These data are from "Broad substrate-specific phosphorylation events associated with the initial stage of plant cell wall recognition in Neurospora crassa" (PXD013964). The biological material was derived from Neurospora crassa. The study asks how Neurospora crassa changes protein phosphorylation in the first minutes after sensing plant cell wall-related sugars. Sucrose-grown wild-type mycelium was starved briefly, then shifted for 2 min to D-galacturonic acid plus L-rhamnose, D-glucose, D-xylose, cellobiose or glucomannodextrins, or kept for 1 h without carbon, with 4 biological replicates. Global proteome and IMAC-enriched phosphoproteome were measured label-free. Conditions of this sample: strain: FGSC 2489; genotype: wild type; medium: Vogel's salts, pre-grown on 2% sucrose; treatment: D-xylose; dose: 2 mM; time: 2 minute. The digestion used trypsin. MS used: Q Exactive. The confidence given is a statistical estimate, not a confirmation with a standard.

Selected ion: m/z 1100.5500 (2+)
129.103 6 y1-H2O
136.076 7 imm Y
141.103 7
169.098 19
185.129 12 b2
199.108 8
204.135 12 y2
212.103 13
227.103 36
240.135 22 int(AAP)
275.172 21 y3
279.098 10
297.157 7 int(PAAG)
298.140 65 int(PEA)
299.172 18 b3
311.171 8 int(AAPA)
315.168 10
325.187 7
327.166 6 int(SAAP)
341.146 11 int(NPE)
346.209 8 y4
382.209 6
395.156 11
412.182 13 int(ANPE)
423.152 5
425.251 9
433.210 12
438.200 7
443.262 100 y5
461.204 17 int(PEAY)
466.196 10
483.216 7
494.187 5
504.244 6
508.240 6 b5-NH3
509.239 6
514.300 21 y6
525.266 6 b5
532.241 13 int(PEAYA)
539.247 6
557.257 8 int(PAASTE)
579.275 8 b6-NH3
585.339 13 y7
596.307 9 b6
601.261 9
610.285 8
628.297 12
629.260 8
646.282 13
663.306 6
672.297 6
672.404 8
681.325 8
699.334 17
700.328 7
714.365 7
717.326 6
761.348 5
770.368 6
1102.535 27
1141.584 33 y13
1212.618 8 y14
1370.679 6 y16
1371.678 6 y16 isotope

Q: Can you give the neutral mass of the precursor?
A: 2199.085 Da, where the mass equals 2 times (m/z − 1.00728).

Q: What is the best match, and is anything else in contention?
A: IANPEAYASAAPAASTEAAPAAGK, probability 99%